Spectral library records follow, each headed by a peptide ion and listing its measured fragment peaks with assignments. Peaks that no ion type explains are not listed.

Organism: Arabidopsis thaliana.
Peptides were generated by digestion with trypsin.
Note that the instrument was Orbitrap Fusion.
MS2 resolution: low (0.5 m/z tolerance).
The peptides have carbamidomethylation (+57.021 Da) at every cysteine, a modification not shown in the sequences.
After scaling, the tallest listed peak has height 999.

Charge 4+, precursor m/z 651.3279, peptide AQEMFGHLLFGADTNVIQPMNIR
175.1 86 y1
183.0 139 b2-NH3
200.1 213 b2
288.2 45 y2
315.6 132 y5++
329.1 71 b3
402.2 71 y3
460.3 37 b4
533.2 61 y4
630.4 999 y5
631.4 369 y5 M+1
740.3 90 y6-H2O
741.4 173 y6-NH3
742.4 86 y6-NH3 M+1
758.4 643 y6
759.5 376 y6 M+1
801.4 69 b7
816.9 38 b15++
854.5 42 y7-NH3
871.5 320 y7
872.4 176 y7 M+1
914.5 85 b8
915.5 44 b8 M+1
970.6 37 y8
1027.5 187 b9
1028.5 108 b9 M+1
1174.6 124 b10
1175.6 86 b10 M+1
1231.6 34 b11
1232.6 25 b11 M+1
1302.7 65 b12
1417.6 46 b13
1418.7 49 b13 M+1
Match probability: 99%